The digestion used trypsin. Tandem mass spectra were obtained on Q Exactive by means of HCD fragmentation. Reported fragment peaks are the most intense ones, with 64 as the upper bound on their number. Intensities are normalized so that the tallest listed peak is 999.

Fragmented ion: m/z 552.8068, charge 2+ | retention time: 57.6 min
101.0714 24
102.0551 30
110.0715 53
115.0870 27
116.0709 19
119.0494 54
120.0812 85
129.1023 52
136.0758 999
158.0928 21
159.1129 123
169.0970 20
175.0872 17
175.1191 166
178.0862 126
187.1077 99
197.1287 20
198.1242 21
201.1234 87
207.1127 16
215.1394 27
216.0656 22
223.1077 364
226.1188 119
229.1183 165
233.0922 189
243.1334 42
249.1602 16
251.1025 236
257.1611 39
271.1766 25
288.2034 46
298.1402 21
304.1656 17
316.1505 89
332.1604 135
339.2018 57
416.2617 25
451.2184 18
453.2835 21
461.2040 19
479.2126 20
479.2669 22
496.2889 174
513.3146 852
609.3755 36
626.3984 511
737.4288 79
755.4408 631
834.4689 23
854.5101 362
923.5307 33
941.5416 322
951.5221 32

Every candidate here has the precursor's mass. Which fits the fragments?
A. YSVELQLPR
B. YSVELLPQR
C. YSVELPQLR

YSVELPQLR (C). A count of matched b and y ions gives 9 for A, 9 for B and 11 for C.

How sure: 0.99
Fragment matches:
- y1, 175.12
- y2, 288.20
- y3, 416.26
- y4, 513.31
- y4^2, 257.16
- y5, 626.40
- y6, 755.44
- y7, 854.51
- y8, 941.54
- b2, 251.10
- b4, 479.21
- y1-NH3, 158.09
- y2-NH3, 271.18
- y4-NH3, 496.29
- y5-NH3, 609.38
- y6-H2O, 737.43
- y8-H2O, 923.53
- b2-H2O, 233.09
- b3-H2O, 332.16
- b4-H2O, 461.20
- a2, 223.11
- a4, 451.22
- int. SV-CO, 159.11
- int. SV-H2O, 169.10
- int. SV, 187.11
- int. PQ-CO, 198.12
- int. VE-CO, 201.12
- int. EL-CO, 215.14
- int. PQ, 226.12
- int. VE, 229.12
- int. EL, 243.13
- int. SVE-H2O, 298.14
- int. SVE, 316.15
- int. LPQ, 339.20
- immonium Q, 101.07
- immonium E, 102.06
- immonium Y, 136.08